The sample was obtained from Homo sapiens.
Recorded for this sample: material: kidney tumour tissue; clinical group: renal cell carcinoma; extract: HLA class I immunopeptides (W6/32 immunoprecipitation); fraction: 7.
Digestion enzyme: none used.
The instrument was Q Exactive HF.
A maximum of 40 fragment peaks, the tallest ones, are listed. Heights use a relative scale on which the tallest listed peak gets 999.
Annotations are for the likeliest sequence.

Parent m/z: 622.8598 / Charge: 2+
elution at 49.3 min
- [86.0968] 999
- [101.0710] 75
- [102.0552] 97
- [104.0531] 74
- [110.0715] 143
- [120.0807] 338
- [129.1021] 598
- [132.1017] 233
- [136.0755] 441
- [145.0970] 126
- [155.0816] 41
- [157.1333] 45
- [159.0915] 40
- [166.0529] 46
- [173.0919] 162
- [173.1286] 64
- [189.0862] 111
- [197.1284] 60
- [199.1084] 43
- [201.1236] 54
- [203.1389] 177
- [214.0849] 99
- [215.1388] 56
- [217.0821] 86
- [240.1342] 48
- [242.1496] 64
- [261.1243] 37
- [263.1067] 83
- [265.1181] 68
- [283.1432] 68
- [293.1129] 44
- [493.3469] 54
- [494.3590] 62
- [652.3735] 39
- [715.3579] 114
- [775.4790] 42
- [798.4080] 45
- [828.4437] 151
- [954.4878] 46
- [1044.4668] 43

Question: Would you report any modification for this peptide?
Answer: No modification to report.

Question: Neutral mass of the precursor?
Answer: That works out to 1243.705 Da: (m/z − 1.00728) × 2.

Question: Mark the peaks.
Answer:
132.1017: y1 +L
203.1389: y2 +A
217.0821: b2 +SE
715.3579: b6
828.4437: b7 +I
189.0862: a2
86.0968: imm L/I
101.0710: imm Q
102.0552: imm E

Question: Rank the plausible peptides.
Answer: SEEKLQILTAL
P(correct): 0.99
Also possible: none in contention